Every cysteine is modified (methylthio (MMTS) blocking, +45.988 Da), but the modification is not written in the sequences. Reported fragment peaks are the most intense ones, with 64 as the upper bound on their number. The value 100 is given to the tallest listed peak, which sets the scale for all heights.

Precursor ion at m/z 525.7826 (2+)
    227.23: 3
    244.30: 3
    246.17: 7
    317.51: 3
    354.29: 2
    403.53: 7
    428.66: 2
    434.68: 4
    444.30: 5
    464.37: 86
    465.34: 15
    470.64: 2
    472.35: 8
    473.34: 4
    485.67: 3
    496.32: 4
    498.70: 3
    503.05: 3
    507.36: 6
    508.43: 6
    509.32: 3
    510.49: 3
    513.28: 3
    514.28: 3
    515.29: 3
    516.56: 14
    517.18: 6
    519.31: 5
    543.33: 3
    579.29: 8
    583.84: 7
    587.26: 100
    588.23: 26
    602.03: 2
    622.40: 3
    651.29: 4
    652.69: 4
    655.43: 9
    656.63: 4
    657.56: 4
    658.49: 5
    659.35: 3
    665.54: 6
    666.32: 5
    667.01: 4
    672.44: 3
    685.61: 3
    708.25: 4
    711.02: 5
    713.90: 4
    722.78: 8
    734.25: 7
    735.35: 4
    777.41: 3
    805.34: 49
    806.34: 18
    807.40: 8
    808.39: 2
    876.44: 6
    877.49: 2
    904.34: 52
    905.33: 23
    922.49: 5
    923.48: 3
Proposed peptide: SRVEDFAVK - 99%
Monoisotopic mass: 1049.5506 Da
Bonds covered: 7 of 8
Protein: Serine hydroxymethyltransferase (BEMITA_LOCUS12889, A0A7S5HGG8)
Protein positions: 457-465
Organism: Bemisia tabaci
Precursor neutral mass: 1049.551 Da
Order taken from the database: S1-R2
Peak assignments:
mz,ion
246.17,y2
464.37,y4
465.34,y4 M+1
472.35,b4
516.56,precursor-H2O++
579.29,y5
587.26,b5
588.23,b5 M+1
708.25,y6
734.25,b6
735.35,b6 M+1
777.41,a7
805.34,b7
806.34,b7 M+1
807.40,y7
808.39,y7 M+1
876.44,a8
904.34,b8
905.33,b8 M+1

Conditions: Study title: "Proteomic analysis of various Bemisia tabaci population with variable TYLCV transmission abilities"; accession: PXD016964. Sampled organism(s): Bemisia tabaci. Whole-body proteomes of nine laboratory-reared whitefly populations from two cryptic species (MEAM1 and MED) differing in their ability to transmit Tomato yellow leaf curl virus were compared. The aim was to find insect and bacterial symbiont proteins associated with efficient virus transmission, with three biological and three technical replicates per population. Conditions of this sample: material: whole adult insects; medium: cotton seedlings. Peptides were produced with trypsin as the protease. Measurements were performed with LTQ Orbitrap Velos as the instrument. The fragment scans are low resolution (about ±0.5 m/z).